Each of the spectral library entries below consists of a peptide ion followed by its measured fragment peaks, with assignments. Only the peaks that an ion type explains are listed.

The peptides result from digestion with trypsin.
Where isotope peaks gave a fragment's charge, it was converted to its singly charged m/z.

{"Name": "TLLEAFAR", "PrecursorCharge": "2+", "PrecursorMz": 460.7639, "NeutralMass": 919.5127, "peaks": [[120.081, 26, "imm(F)"], [158.092, 7, "y1-NH3+"], [175.119, 63, "y1+"], [187.144, 100, "a2+"], [197.128, 5, "b2-H2O+"], [215.139, 41, "b2+"], [393.225, 5, "y3+"], [464.261, 34, "y4+"], [575.291, 4, "y5-H2O+"], [593.304, 50, "y5+"], [706.387, 100, "y6+"]]}
Posterior probability: 99%